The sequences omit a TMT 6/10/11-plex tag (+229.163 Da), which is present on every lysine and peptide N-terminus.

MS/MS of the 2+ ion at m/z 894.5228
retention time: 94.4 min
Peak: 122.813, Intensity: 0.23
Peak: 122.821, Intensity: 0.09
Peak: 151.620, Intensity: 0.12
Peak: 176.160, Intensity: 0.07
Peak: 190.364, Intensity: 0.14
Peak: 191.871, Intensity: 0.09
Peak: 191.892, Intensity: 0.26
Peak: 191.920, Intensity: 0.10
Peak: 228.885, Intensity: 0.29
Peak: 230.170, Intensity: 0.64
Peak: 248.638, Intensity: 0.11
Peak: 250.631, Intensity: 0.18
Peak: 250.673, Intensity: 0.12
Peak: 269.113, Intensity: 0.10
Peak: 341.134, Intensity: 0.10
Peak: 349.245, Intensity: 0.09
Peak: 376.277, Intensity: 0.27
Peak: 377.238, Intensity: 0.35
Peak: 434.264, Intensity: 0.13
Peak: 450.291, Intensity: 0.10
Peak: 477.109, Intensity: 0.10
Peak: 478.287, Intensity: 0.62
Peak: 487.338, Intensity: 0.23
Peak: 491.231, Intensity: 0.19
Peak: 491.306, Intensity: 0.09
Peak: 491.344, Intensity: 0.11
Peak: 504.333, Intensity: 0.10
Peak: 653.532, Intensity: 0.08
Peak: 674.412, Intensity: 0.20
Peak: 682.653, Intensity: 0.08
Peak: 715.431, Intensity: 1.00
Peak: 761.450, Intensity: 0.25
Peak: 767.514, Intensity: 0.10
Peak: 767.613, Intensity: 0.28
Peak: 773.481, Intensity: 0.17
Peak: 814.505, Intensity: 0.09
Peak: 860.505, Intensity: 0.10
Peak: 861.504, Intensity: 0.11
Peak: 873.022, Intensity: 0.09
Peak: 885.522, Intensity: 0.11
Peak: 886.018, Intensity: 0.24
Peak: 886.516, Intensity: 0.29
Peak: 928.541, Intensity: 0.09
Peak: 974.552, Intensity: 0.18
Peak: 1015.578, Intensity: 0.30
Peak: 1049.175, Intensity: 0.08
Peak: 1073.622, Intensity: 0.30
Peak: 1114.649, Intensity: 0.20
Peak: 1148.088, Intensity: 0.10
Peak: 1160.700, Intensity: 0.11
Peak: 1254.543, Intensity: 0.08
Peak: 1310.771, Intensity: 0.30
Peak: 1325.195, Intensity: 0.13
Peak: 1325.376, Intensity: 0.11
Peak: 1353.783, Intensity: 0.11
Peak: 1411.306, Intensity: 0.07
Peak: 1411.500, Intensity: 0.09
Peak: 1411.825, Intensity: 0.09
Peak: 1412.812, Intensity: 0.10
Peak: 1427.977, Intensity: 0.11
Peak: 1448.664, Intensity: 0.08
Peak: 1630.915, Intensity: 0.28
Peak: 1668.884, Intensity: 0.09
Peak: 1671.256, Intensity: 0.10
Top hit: FTPVVSNVPNQK (confidence 99%)
Modified residues: only the fixed ones | Elemental formula: C76[13C]8H136N18[15N]2O22 | Precursor error: -2.0 ppm | Matched intensity: 52% | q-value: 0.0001 | Precursor neutral mass: 1787.031 Da | Order not shown by the fragments: P3-V4, P9-N10
Marked peaks:
- 715.43: y4
- 230.17: intact tag
- 478.29: b2
- 377.24: b1
- 1073.62: b8
- 1310.77: y10
- 1015.58: y7
- 886.52: parent-NH3++ isotope
- 376.28: y1
- 886.02: parent-NH3++
- 674.41: b4
- 1114.65: y8
- 974.55: b7
- 773.48: b5
- 885.52: parent-H2O++
- 450.29: a2
- 504.33: y2
- 860.51: b6
- 349.25: a1
- 1411.83: y11
- 928.54: y6
- 814.51: y5

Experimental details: Taxon: Lacticaseibacillus rhamnosus. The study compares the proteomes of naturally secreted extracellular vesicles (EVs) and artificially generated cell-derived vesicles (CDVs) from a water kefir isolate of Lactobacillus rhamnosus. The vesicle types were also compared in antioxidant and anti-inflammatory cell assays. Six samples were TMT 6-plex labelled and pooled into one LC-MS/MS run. Sample conditions: strain: BS-Pro-8 (KCTC 15876BP); material: bacterial vesicles (extracellular vesicles and cell-derived vesicles, pooled); method: TMT 6-plex, nano-LC C18, Orbitrap Exploris 480; tmt channels: extracellular vesicles and cell-derived vesicles. Proteolysis was carried out with trypsin. Acquired with HCD fragmentation.